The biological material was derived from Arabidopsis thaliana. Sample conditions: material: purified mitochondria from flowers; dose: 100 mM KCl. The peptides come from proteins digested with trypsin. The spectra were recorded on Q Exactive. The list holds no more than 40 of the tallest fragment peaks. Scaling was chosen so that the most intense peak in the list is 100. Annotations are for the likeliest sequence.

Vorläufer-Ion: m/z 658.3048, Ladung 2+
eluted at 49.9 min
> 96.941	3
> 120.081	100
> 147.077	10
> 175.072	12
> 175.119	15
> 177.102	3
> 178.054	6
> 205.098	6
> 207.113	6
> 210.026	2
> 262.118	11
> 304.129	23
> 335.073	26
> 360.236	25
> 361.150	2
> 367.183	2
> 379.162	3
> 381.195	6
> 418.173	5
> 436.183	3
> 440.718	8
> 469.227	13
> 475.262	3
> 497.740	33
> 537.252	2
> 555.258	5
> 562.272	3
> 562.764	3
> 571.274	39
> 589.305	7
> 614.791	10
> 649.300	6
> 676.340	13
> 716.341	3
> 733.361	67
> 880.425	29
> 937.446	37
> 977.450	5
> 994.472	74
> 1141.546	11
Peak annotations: y1 +R (175.119); y3 +GK (360.236); y4 +D (475.262); y5 +N (589.305); y6 +S (676.340); y7 +G (733.361); y7^2 (367.183); y8 +F (880.425); y8^2 (440.718); y9 +G (937.446); y9^2 (469.227); y10 +G (994.472); y10^2 (497.740); y11 +F (1141.546); y11^2 (571.274); y12^2 +S (614.791); b2 +SS (175.072); b4 +FG (379.162); b5 +G (436.183); y10-17 (977.450); y11-18^2 (562.272); y11-17^2 (562.764); b3-18 (304.129); b4-18 (361.150); b5-18 (418.173); a2 (147.077); precursor-18^2 (649.300); FG-28 internal (177.102); FG internal (205.098); FGG internal (262.118); imm. F (120.081)
Candidates, best first:
1. SSFGGFGSNDGKR - confident
Mods: none
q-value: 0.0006
Neutral mass: 1314.595 Da